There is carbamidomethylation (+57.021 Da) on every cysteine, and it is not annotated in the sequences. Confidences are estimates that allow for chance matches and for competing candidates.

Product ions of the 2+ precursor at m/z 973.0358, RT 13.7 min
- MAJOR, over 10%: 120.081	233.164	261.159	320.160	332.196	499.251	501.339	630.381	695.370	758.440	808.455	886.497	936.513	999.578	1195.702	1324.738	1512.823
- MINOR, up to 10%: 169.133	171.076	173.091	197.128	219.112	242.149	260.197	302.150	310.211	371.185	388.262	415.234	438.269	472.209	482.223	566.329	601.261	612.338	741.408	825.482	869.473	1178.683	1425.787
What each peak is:
y10 1195.702
b2 261.159
a2 233.164
y8 999.578
Imm-F 120.081
b3 332.196
PVLQQE internal 695.370
y6 758.440
y7 886.497
y5 630.381
y4 501.339
LQQE internal 499.251
y11 1324.738
FAT internal 320.160
y13 1512.823
PVLQ internal 438.269
y7-NH3 869.473
PV internal 197.128
y12 1425.787
FA internal 219.112
FAT-H2O internal 302.150
LQ internal 242.149
y10-NH3 1178.683
PV-CO internal 169.133
y2 260.197
PVLQQ internal 566.329
AT internal 173.091
PVL internal 310.211
y6-NH3 741.408
b4-H2O 415.234
Candidates:
  IFATSTEPVLQQELQLK [99%]
Mods: none
Chemical formula: C88H145N21O28
Calculated mass: 1944.0568 Da
Precursor mass error: +0.1 ppm
Cleavages seen: 12 of 16
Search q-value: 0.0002
Neutral mass: 1944.057 Da

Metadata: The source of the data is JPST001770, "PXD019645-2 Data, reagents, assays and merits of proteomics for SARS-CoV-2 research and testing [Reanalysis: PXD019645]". Proteolysis: trypsin. Instrument = Orbitrap Fusion Lumos.